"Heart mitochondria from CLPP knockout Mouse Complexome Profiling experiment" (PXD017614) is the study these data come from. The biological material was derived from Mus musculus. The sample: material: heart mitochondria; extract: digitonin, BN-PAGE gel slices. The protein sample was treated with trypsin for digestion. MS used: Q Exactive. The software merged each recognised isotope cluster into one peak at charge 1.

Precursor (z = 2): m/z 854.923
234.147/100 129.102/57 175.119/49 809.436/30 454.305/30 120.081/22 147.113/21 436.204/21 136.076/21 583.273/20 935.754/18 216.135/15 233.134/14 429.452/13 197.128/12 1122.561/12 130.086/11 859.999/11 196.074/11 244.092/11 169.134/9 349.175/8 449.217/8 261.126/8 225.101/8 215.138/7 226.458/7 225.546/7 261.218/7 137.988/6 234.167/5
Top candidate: M[+15.9949]LM[+15.9949]NQHILIFSDSK
Assignment confidence: very high
PTMs: oxidation on M1 and oxidation on M3
Chemical formula: C74H121N19O23S2
Theoretical neutral mass: 1707.8324 Da
Intensity explained: 59%
Protein: [Pyruvate dehydrogenase (acetyl-transferring)] kinase isozyme 4, mitochondrial (Pdk4, O70571)
Protein positions: 171-184
Protein's organism: Mus musculus
Residues whose order the peaks leave open: M1-L2, M3-I7
Assigned peaks: 147.113: y1 | 234.147: y2 | 349.175: y3 | 436.204: y4 | 583.273: y5 | 809.436: y7 | 261.126: b2 | 129.102: y1-H2O | 130.086: y1-NH3 | 216.135: y2-H2O | 197.128: b2-CH4SO | 233.134: a2 | 120.081: immonium F